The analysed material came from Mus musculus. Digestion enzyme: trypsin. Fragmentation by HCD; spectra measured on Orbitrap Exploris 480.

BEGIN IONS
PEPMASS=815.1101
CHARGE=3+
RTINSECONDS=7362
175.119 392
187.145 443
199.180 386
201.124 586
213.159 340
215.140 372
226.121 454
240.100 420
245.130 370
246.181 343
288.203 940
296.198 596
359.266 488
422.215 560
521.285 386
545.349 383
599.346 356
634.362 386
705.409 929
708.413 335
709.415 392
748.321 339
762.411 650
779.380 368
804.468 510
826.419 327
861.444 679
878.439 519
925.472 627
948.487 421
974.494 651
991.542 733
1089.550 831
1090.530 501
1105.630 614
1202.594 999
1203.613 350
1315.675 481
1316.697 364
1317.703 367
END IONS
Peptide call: VNHAVLAVGYGEQNGLLYWIVK
Confidence: 90%
PTMs: none
Chemical formula: C115H175N29O30
Precursor error: +1.0 ppm
Matched intensity: 28%
Bonds covered: 10 of 21
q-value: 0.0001
Protein: Pro-cathepsin H (Ctsh, P49935)
Position in protein: 277-298
Species: Mus musculus
Observed mass: 2442.308 Da
Residues the ladder does not order: V1-A4, G9-Q13, N14-L17, V21-K22
Fragment matches:
246.181  y2
359.266  y3
422.215  b4
521.285  b5
545.349  y4
634.362  b6
705.409  b7
708.413  y5
804.468  b8
861.444  y15-NH3^2
1105.630  y9